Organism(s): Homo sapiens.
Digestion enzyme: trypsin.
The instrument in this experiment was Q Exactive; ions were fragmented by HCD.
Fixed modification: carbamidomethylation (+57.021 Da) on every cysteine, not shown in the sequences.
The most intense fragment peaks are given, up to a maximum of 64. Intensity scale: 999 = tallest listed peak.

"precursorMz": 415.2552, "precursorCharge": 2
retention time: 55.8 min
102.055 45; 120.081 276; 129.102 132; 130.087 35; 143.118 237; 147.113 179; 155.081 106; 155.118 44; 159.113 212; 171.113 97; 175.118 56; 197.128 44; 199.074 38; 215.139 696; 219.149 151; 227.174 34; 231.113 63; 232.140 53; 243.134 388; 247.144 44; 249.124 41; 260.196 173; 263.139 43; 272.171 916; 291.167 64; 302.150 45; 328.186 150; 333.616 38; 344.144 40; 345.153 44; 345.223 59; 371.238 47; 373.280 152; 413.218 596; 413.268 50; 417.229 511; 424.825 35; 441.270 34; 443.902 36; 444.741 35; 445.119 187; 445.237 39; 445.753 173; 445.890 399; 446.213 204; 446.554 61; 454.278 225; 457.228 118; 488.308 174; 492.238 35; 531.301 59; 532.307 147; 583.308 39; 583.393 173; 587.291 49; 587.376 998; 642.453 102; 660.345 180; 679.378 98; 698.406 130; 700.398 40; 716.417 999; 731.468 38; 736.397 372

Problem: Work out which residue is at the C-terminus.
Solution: Lysine, symbol K.

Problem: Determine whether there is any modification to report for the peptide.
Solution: None.

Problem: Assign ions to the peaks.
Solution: immonium E = 102.055, y1-H2O = 129.102, y1-NH3 = 130.087, y1 = 147.113, a2 = 215.139, b2 = 243.134, y2 = 260.196, internal-VDL = 328.186, internal-EVD = 344.144, y3 = 373.280, internal-VDLL = 441.270, b4 = 457.228, y4 = 488.308, y5 = 587.376, y6-H2O = 698.406, y6 = 716.417

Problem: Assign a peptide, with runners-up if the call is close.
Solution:
1. IEVDLLK [99%]

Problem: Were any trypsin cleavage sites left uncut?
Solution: Missed cleavages: none.